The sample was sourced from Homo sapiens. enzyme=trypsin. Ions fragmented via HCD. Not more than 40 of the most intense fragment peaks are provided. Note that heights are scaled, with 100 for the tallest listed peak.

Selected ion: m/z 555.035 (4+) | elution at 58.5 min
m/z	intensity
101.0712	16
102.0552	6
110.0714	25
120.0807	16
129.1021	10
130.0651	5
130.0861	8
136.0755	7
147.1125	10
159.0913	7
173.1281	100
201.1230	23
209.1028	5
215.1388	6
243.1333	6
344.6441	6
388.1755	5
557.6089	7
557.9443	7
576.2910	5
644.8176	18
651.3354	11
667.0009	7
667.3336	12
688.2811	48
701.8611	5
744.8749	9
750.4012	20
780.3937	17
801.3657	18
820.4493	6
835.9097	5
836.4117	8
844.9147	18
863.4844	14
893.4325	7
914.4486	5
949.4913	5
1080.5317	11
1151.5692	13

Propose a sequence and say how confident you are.
SLQSLEASLHAMESTRESLK
How sure: 99%
Next best: none close

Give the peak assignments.
173.1281: a2; 110.0714: immonium H; 201.1230: b2; 844.9147: y15^2; 644.8176: y11^2; 780.3937: y14^2; 101.0712: immonium Q; 1151.5692: y10; 1080.5317: y9; 147.1125: y1; 129.1021: y1-H2O; 744.8749: y13^2; 836.4117: y15-H2O^2 isotope; 130.0861: y1-NH3; 215.1388: LE-CO internal; 102.0552: immonium E; 243.1333: LE internal; 820.4493: y7; 835.9097: y15-H2O^2; 576.2910: y10^2; 949.4913: y8; 209.1028: HA internal

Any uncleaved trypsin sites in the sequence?
After R16; 1 in total.

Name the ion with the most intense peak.
The annotation at m/z 173.1281 is a2, which stands for the first 2 residues (SL), charge 1+, minus CO.

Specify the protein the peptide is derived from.
Structural maintenance of chromosomes protein 3 (SMC3, Q9UQE7), residues 759 to 778.

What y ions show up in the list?
y1, y7, y8, y9, y10, y11, y13, y14 and y15.